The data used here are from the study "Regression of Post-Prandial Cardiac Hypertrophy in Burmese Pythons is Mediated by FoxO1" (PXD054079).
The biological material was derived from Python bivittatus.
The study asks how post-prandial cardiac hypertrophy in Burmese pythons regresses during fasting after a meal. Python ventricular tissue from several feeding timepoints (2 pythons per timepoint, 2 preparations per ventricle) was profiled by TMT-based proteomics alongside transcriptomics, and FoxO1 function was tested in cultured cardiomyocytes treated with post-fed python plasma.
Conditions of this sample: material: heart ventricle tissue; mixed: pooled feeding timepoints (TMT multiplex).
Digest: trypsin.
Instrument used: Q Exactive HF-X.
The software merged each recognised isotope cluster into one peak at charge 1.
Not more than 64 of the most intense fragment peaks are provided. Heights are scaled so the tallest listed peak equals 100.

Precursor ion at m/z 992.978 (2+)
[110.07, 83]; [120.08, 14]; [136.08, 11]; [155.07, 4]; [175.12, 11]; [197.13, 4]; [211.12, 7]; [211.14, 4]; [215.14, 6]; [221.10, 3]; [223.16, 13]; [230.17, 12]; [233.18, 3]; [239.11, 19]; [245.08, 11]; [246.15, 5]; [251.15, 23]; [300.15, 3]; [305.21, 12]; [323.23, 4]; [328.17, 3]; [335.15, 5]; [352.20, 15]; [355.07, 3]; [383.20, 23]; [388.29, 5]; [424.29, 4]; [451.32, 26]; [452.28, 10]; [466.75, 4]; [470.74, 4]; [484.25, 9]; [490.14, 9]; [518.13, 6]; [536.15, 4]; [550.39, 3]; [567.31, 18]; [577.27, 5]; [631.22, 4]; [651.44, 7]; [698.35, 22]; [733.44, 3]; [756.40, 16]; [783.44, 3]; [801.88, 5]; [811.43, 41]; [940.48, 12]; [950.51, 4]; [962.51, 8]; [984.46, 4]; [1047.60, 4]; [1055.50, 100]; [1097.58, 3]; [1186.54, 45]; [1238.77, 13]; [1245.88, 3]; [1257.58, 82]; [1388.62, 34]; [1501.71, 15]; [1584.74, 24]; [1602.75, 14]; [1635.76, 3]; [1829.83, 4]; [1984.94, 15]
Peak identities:
y_2: 246.15
y_3: 383.20
y_4: 484.25
b_1: 452.28
b_2: 567.31
b_3: 698.35
b_4: 811.43
b_5: 940.48
b_6: 1055.50
b_7: 1186.54
b_8: 1257.58
b_9: 1388.62
b_10: 1501.71
b_11: 1602.75
b_11-H2O: 1584.74
a_1: 424.29
a_4: 783.44
precursor-NH3++: 984.46
precursor: 1984.94
internal-LT-H2O: 197.13
internal-TH-CO: 211.12
internal-LT: 215.14
internal-TH-H2O: 221.10
internal-HL-CO: 223.16
internal-TH: 239.11
internal-ED: 245.08
internal-HL: 251.15
internal-LTH: 352.20
H immonium: 110.07
F immonium: 120.08
whole tag: 305.21
Proposed peptide: [TMTpro]-FDMIEDMAMLTHLN - 99%
Elemental formula: C80[13C]7H138N18[15N]2O26S3
Calculated monoisotopic mass: 1983.9429 Da
Share of listed intensity explained: 77%
Bonds covered: 12 of 13
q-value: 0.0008
Precursor neutral mass: 1983.941 Da